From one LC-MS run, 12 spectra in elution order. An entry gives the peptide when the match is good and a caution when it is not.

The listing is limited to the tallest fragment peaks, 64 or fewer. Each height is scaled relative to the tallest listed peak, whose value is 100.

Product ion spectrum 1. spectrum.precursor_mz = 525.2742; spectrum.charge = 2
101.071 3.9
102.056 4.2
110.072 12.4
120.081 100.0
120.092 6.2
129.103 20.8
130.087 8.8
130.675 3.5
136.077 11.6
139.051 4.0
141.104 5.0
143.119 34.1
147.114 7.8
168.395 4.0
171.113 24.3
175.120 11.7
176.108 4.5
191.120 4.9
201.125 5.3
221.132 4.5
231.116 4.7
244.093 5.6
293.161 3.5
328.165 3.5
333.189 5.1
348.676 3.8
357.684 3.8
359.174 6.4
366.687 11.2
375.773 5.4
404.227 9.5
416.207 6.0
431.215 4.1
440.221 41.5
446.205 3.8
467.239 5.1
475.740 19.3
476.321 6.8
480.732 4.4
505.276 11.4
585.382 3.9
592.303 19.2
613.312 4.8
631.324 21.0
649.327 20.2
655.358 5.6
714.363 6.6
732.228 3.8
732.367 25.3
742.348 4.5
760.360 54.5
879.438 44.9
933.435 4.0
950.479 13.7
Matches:
1. VAFT[Dehydrated]GSTATGR: good, 85%
2. something unlisted: speculative, 15%
Elemental formula: C45H72N14O15
Monoisotopic mass: 1048.5302 Da
Error: +3.5 ppm
Matched intensity: 65%
Protein: Potassium-activated aldehyde dehydrogenase, mitochondrial (ALD4, P46367)
Assigned peaks:
120.081 F immonium
143.119 a(2)
171.113 b(2)
175.120 y(1)
231.116 internal FT[Dehydrated]
333.189 y(3)
357.684 y(8)-H2O++
359.174 internal AFT[Dehydrated]G
366.687 y(8)++
404.227 y(4)
431.215 y(9)-H2O++
440.221 y(9)++
475.740 y(10)++
505.276 y(5)
592.303 y(6)
631.324 y(7)-H2O
649.327 y(7)
714.363 y(8)-H2O
732.367 y(8)
879.438 y(9)
950.479 y(10)

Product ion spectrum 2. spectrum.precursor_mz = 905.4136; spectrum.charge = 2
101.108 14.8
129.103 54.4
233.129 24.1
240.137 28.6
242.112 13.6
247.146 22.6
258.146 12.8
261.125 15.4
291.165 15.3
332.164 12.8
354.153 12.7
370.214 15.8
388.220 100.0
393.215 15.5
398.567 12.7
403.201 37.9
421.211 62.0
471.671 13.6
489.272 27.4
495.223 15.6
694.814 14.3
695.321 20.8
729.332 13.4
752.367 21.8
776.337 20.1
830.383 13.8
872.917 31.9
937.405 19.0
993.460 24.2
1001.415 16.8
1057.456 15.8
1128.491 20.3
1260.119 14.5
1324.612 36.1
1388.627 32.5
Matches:
1. KEYPYAYM[Oxidation]EETPGSK as its M+1 isotope: firm, 99%
Elemental formula: C81H117N17O28S
Monoisotopic mass: 1807.7975 Da
Matched intensity: 83%
Protein: Acetolactate synthase catalytic subunit, mitochondrial (ILV2, P07342)
Assigned peaks:
101.108 a(1)
129.103 y(1)-H2O
233.129 internal YP-CO
240.137 b(2)-H2O
258.146 b(2)
261.125 internal YP
291.165 y(3)
332.164 internal PYA
370.214 y(4)-H2O
388.220 y(4)
393.215 a(3)
403.201 b(3)-H2O
421.211 b(3)
489.272 y(5)
495.223 internal YPYA
694.814 y(12)++
695.321 y(12)++ isotope
729.332 y(7)-H2O
752.367 b(6)
776.337 y(13)++
872.917 p-CH4SO++
993.460 y(9)-CH4SO
1057.456 y(9)
1128.491 y(10)
1324.612 y(12)-CH4SO
1388.627 y(12)

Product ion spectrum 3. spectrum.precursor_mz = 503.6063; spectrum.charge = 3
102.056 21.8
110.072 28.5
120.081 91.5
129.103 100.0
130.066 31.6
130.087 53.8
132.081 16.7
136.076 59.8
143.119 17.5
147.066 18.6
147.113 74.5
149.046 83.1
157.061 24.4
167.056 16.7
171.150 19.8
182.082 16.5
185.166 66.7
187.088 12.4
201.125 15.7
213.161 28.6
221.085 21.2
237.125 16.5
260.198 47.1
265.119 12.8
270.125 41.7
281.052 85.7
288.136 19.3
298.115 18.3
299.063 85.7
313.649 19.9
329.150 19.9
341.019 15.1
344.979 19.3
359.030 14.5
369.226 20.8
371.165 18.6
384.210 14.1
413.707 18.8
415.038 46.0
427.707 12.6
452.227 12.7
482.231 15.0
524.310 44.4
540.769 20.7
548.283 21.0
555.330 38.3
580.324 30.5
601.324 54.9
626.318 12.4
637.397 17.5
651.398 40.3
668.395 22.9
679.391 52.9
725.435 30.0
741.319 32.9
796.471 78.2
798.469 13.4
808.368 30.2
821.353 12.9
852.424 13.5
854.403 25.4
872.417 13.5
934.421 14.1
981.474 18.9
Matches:
1. EKDRN[Deamidated]DLITYLK: fair, 75%
2. something unlisted: speculative, 25%
Assigned peaks:
102.056 a(1)
129.103 y(1)-H2O
130.087 y(1)-NH3
136.076 Y immonium
147.113 y(1)
187.088 b(3)++
260.198 y(2)
313.649 b(5)-H2O++
371.165 b(6)-H2O++
427.707 b(7)-H2O++
524.310 y(4)
637.397 y(5)
741.319 b(6)-H2O
854.403 b(7)-H2O
872.417 b(7)

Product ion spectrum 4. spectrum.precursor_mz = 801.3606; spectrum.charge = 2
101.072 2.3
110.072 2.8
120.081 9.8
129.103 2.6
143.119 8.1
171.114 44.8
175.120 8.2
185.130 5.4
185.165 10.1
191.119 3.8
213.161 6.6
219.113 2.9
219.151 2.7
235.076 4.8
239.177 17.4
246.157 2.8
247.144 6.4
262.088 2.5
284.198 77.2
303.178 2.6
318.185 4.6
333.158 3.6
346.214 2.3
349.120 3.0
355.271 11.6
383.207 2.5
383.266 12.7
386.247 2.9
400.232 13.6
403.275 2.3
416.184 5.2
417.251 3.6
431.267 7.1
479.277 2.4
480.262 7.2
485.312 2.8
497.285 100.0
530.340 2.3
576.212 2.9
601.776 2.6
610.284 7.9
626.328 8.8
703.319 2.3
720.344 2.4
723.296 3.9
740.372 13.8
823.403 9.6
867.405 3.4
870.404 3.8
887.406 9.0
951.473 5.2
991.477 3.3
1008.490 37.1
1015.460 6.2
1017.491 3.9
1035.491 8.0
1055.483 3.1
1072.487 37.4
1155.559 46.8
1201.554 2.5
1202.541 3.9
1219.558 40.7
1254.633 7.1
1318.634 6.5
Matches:
1. AFSM[Oxidation]NPAFQTSHTF: tentative, 40%
2. something unlisted: tentative, 60%
Assigned peaks:
101.072 Q immonium
110.072 H immonium
120.081 F immonium
191.119 a(2)
219.113 b(2)
720.344 y(6)
867.405 y(7)
1017.491 y(9)-H2O
1035.491 y(9)

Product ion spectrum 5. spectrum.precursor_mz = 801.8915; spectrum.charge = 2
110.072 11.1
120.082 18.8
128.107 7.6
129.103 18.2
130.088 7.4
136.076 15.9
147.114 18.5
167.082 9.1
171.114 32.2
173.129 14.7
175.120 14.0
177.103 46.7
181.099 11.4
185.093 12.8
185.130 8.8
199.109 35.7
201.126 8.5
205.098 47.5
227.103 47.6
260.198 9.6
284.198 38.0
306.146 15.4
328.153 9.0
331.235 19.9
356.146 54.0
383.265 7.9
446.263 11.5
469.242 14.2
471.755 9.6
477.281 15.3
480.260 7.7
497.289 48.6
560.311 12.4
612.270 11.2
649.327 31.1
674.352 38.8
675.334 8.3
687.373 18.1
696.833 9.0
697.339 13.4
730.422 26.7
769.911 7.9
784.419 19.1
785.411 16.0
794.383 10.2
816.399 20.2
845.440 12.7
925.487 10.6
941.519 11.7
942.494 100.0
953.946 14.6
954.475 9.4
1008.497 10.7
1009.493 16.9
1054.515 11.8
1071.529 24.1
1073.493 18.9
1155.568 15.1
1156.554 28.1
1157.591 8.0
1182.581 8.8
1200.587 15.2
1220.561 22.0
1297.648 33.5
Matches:
1. GFTPEEPDGLNN[Deamidated]ALK: firm, 98%
Elemental formula: C70H107N17O26
Monoisotopic mass: 1601.7573 Da
Error: +6.9 ppm
Matched intensity: 45%
Protein: Malate dehydrogenase, mitochondrial (MDH1, P17505)
Assigned peaks:
120.082 F immonium
129.103 y(1)-H2O
130.088 y(1)-NH3
147.114 y(1)
177.103 a(2)
205.098 b(2)
260.198 y(2)
306.146 b(3)
328.153 internal TPE
331.235 y(3)
356.146 internal PEE
446.263 y(4)
471.755 y(9)++
560.311 y(5)
612.270 internal PDGLNN[Deamidated]
649.327 y(12)++
730.422 y(7)
845.440 y(8)
942.494 y(9)
1054.515 y(10)-NH3
1071.529 y(10)
1182.581 y(11)-H2O
1200.587 y(11)
1297.648 y(12)

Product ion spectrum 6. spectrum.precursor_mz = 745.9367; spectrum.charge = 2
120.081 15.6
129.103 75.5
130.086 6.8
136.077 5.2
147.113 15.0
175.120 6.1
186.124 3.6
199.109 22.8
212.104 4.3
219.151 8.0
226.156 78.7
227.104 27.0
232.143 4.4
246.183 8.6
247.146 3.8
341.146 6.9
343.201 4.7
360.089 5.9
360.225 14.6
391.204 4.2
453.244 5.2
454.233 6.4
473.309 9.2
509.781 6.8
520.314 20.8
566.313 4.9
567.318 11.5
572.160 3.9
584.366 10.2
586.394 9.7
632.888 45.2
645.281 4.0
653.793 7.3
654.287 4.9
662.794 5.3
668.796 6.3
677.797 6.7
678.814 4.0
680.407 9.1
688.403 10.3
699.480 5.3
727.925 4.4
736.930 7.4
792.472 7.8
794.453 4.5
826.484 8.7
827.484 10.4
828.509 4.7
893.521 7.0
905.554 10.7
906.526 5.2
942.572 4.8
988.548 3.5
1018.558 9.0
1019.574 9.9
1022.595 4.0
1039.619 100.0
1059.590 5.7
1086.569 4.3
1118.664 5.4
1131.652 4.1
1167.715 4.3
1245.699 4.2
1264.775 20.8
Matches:
1. PEPKPNEILINVK: firm, 99%
Elemental formula: C68H115N17O20
Monoisotopic mass: 1489.8504 Da
Error: +5.6 ppm
Matched intensity: 74%
Protein: Alcohol dehydrogenase 3, mitochondrial (ADH3, P07246)
Assigned peaks:
129.103 y(1)-H2O
130.086 y(1)-NH3
147.113 y(1)
199.109 a(2)
212.104 internal PN
226.156 internal PK
227.104 b(2)
246.183 y(2)
341.146 internal PNE
343.201 y(3)-NH3
360.225 y(3)
453.244 b(8)++
454.233 internal PNEI
473.309 y(4)
509.781 b(9)++
520.314 y(9)++
567.318 internal PNEIL
584.366 y(10)++
586.394 y(5)
632.888 y(11)++
688.403 y(12)-H2O++
699.480 y(6)
736.930 p-H2O++
828.509 y(7)
942.572 y(8)
1018.558 b(9)
1022.595 y(9)-NH3
1039.619 y(9)
1131.652 b(10)
1167.715 y(10)
1245.699 b(11)
1264.775 y(11)

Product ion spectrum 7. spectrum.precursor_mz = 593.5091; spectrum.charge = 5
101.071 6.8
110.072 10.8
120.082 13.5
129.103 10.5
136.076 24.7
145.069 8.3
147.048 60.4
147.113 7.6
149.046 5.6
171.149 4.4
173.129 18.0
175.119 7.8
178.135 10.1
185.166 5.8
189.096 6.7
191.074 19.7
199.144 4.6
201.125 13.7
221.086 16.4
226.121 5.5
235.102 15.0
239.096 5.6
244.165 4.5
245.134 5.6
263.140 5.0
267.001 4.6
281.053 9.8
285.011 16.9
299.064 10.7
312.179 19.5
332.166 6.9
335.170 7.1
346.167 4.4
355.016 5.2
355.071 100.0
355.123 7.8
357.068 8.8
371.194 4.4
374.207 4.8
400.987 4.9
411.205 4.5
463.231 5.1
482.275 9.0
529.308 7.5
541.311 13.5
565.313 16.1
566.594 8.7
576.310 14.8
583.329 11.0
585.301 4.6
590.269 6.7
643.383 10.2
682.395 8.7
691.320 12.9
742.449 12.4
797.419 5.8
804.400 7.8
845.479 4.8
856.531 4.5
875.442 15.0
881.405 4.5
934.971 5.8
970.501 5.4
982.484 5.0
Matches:
1. ERPVTVN[Deamidated]GQIVSRPM[Oxidation]MYLALTYDHR: tentative, 40%
2. ERPVTVNGQIVSRPMM[Oxidation]YLALTYDHR as its M+1 isotope: speculative, 30%
3. ERPVTVNGQIVSRPM[Oxidation]MYLALTYDHR as its M+1 isotope: speculative, 20%
Protein: Dihydrolipoyllysine-residue succinyltransferase component of 2-oxoglutarate dehydrogenase complex, mitochondrial (KGD2, P19262)
Assigned peaks for the first candidate:
101.071 Q immonium
110.072 H immonium
136.076 Y immonium
175.119 y(1)
312.179 y(2)
346.167 y(5)++
482.275 b(4)
565.313 b(5)-H2O
583.329 b(5)
590.269 y(4)
682.395 b(6)
691.320 y(5)
797.419 b(7)
804.400 y(6)
875.442 y(7)
934.971 y(15)++
970.501 y(8)-H2O
982.484 b(9)

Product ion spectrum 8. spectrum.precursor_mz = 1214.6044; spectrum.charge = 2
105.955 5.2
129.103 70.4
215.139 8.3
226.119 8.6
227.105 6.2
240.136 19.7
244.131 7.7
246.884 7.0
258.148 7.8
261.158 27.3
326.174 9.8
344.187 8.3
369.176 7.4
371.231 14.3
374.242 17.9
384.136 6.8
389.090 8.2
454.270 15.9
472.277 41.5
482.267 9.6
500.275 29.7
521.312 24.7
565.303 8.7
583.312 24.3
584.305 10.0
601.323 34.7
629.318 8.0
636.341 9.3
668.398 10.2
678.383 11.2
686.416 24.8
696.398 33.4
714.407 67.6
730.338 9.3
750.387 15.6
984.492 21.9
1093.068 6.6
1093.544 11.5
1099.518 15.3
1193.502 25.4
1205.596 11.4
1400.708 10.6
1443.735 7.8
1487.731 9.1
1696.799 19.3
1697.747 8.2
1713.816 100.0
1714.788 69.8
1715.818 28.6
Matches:
1. IEKETLPESTSLDSFNDFLNK as its M+1 isotope: firm, 99%
Elemental formula: C107H167N25O39
Monoisotopic mass: 2426.1853 Da
Matched intensity: 68%
Protein: Mitochondrial acidic protein MAM33 (MAM33, P40513)
Assigned peaks:
129.103 y(1)-H2O
215.139 a(2)
227.105 internal PE
240.136 internal EK-H2O
244.131 y(2)-NH3
258.148 internal EK
261.158 y(2)
326.174 internal ETL-H2O
344.187 internal ETL
371.231 b(3)
374.242 y(3)
482.267 b(4)-H2O
500.275 b(4)
521.312 y(4)
583.312 b(5)-H2O
584.305 b(5)-NH3
601.323 b(5)
636.341 y(5)
686.416 a(6)
696.398 b(6)-H2O
714.407 b(6)
750.387 y(6)
984.492 y(8)
1099.518 y(9)
1205.596 p-NH3++
1443.735 b(13)
1487.731 y(13)
1696.799 y(15)-NH3
1713.816 y(15)

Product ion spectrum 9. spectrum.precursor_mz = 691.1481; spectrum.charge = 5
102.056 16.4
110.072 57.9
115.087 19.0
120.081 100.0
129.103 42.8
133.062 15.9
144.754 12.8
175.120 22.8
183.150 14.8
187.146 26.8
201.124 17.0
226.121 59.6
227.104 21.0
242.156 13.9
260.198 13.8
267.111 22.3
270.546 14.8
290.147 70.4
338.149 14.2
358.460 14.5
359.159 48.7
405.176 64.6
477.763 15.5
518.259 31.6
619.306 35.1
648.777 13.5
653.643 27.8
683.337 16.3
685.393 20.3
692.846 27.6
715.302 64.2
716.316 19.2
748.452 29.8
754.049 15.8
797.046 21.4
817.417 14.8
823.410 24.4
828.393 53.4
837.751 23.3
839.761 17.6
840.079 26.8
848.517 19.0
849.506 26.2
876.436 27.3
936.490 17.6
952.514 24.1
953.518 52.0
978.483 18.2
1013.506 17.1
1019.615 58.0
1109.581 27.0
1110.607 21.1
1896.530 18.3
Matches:
1. HEATFELPQPDKEPGTVFHVQQLGFTLN[Deamidated]DR: good, 90%
Elemental formula: C155H231N41O49
Monoisotopic mass: 3450.6844 Da
Error: +5.7 ppm
Matched intensity: 40%
Protein: GrpE protein homolog, mitochondrial (MGE1, P38523)
Assigned peaks:
102.056 E immonium
110.072 H immonium
120.081 F immonium
175.120 y(1)
267.111 b(2)
290.147 y(2)
338.149 b(3)
405.176 y(3)
518.259 y(4)
619.306 y(5)
715.302 b(6)
754.049 b(20)+++
823.410 y(7)
828.393 b(7)
936.490 y(8)

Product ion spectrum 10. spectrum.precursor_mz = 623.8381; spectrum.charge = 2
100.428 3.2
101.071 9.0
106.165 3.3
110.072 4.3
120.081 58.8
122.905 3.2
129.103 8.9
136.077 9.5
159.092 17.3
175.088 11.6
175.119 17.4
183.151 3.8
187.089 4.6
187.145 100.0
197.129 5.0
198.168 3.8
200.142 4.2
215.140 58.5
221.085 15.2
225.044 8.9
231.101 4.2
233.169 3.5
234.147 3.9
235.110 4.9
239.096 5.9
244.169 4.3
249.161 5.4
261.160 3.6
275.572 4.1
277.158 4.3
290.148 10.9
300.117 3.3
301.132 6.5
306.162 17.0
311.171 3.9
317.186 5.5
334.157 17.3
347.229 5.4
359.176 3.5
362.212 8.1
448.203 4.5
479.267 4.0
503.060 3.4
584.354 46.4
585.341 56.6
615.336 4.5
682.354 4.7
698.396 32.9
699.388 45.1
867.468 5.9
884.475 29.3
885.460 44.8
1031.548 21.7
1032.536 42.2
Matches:
1. TLFWNPVVN[Deamidated]R: firm, 98%
Elemental formula: C59H87N15O15
Monoisotopic mass: 1245.6506 Da
Error: +8.8 ppm
Matched intensity: 64%
Protein: Cytochrome c oxidase subunit 13, mitochondrial (COX13, P32799)
Assigned peaks:
120.081 F immonium
159.092 W immonium
175.119 y(1)
187.145 a(2)
197.129 b(2)-H2O
215.140 b(2)
233.169 internal LF-CO
261.160 internal LF
290.148 y(2)
301.132 internal WN
306.162 internal FW-CO
311.171 internal NPV
334.157 internal FW
362.212 b(3)
448.203 internal FWN
585.341 y(5)
615.336 p-NH3++
682.354 y(6)-NH3
699.388 y(6)
885.460 y(7)
1032.536 y(8)

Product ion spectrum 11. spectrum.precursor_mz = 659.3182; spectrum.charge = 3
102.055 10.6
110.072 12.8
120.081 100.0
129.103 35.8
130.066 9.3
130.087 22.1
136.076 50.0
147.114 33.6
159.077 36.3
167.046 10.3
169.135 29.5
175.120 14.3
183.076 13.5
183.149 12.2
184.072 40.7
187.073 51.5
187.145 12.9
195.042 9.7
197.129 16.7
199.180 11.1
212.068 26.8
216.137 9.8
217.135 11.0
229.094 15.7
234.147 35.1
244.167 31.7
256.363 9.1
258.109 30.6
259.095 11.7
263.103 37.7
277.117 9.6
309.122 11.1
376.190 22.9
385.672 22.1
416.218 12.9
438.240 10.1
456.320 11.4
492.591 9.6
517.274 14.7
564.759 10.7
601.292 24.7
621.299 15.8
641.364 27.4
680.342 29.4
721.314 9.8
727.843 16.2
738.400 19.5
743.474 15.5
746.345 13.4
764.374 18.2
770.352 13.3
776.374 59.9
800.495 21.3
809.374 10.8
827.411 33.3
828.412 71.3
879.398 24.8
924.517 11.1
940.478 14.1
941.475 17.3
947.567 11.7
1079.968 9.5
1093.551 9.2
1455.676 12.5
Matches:
1. NNPVPPELTLDYYGFSK plus a sodium ion in place of a proton (+21.982 Da), site not determined: good, 90%
Protein: 2-oxoglutarate dehydrogenase, mitochondrial (KGD1, P20967)
Assigned peaks:
120.081 F immonium
129.103 y(1)-H2O
130.087 y(1)-NH3
136.076 Y immonium
147.114 y(1)
212.068 b(2)-NH3
216.137 y(2)-H2O
229.094 b(2)
234.147 y(2)
309.122 b(3)-NH3
438.240 y(4)
601.292 y(5)
727.843 y(12)++
746.345 y(6)-H2O
764.374 y(6)
770.352 b(7)
776.374 y(13)++
879.398 y(7)
1093.551 y(9)

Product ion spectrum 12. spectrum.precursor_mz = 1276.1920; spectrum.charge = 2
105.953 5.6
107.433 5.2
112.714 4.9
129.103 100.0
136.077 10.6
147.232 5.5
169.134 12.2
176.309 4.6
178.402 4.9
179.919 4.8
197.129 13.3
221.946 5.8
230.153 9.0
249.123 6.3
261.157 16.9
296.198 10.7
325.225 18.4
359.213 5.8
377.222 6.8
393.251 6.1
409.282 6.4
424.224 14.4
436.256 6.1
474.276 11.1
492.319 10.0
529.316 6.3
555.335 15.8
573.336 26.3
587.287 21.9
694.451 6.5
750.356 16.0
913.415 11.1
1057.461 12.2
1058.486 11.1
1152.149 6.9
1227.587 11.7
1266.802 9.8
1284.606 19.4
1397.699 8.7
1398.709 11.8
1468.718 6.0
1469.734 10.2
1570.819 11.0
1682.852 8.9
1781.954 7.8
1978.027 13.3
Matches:
1. FTKPVPVVLTALGGLGSYYYYNK as its M+1 isotope: firm, 99%
Elemental formula: C124H184N26O32
Monoisotopic mass: 2549.3570 Da
Matched intensity: 82%
Protein: TMEM14 protein homolog YJR085C (YJR085C, P47131)
Assigned peaks:
129.103 y(1)-H2O
136.077 Y immonium
169.134 internal PV-CO
197.129 internal PV
230.153 internal TK
249.123 b(2)
261.157 y(2)
296.198 internal VPV
325.225 internal KPV
359.213 b(3)-H2O
377.222 b(3)
393.251 internal PVPV
409.282 internal PVVL
424.224 y(3)
474.276 b(4)
492.319 internal PVPVV
555.335 b(5)-H2O
573.336 b(5)
587.287 y(4)
750.356 y(5)
913.415 y(6)
1057.461 y(8)
1227.587 y(10)
1266.802 b(12)
1284.606 y(11)
1397.699 y(12)
1398.709 y(12) isotope
1468.718 y(13)
1682.852 y(15)
1781.954 y(16)
1978.027 y(18)

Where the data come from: The sample material stems from Saccharomyces cerevisiae. The study screens AMPylated (and phosphorylated) proteins in yeast mitochondria from wild-type cells and cells lacking the SelO-family AMPylase Fmp40. Percoll-purified mitochondria from both strains were analysed label-free, alongside Trx3-myc pull-downs from both backgrounds. A role for Atp16 serine 29 modification in ATP synthase coupling was then tested with point mutants. Percoll-gradient purified mitochondria from YPGlyA-grown cells, guanidine lysis, acetone precipitation, tryptic digestion; Evosep One with Orbitrap Exploris 480, DDA positive mode; searches include phosphoadenosine (HKSTY) and phosphorylation variable modifications. Experimental condition: material: mitochondria; genotype: fmp40 deletion; method: Orbitrap Exploris 480, DDA positive mode. Digestion: trypsin. Spectra were acquired by HCD fragmentation.